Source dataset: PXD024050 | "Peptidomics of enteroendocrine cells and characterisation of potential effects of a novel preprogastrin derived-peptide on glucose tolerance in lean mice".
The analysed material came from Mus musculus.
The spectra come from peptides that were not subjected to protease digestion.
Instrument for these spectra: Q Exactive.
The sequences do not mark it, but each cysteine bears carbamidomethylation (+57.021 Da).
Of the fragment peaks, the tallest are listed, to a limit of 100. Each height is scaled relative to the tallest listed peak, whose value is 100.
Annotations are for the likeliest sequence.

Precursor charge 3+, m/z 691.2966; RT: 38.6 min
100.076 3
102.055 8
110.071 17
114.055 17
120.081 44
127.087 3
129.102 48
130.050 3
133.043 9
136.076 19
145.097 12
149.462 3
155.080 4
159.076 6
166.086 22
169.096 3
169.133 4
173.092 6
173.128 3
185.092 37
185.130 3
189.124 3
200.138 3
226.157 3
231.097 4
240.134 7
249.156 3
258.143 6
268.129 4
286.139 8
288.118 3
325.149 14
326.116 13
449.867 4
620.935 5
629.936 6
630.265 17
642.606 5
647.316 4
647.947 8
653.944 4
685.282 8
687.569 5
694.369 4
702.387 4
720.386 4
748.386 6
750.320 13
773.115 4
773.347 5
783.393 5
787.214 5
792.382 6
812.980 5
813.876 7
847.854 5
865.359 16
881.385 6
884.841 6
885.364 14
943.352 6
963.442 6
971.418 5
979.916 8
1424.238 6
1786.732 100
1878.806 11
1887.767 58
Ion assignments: y1 (166.09); y2 (326.12); y7 (943.35); y12²⁺ (750.32); y14²⁺ (865.36); y15 (1786.73); y16 (1887.77); y16³⁺ (629.94); y17²⁺ (979.92); b1 (114.06); b2 (185.09); b3 (286.14); y15-NH3²⁺ (885.36); y17-NH3²⁺ (971.42); b3-H2O (268.13); b4-H2O (325.15); a3 (258.14); precursor-H2O³⁺ (685.28); int AT-CO (145.10); int AT-H2O (155.08); int TG (159.08); int AT (173.09); int AK (200.14); int TE (231.10); int GTE (288.12); E immonium (102.06); H immonium (110.07); F immonium (120.08); C(cam) immonium (133.04)
Peptide candidates:
#1 [Acetyl]-AATGTEAKDLENHHNDCF	90%
Monoisotopic mass: 2070.8701 Da
Precursor error: -1.0 ppm
Matched intensity: 65%
Bond coverage: 8 of 17
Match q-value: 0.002
Species: Mus musculus
Measured neutral mass: 2070.868 Da